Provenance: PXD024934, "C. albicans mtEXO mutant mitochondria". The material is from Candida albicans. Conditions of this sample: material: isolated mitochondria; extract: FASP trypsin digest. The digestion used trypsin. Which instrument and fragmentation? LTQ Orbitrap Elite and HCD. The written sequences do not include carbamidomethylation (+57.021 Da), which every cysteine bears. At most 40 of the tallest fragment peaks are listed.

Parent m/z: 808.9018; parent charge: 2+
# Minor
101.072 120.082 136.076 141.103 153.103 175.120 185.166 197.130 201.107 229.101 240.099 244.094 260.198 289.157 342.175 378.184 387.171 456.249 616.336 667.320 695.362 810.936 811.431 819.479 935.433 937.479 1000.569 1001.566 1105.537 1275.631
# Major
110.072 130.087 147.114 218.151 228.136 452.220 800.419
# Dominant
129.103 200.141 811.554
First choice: NINPSEWTETNIAK, probable
Modifications: none; Molecular formula: C70H109N19O25; Calculated mass: 1615.7842 Da; Explained intensity: 30%; Backbone bonds with an ion: 4 of 13; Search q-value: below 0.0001; Protein match: leucine--tRNA ligase (NAM2, A0A1D8PQ56); Position in protein: 55-68; Taxon: Candida albicans; Neutral mass: 1615.789 Da; Order taken from the database: N1-I2, P4-I12
Peak labels:
y1+: 147.114
y2+: 218.151
y11+: 1275.631
b2+: 228.136
y1-H2O+: 129.103
y1-NH3+: 130.087
a2+: 200.141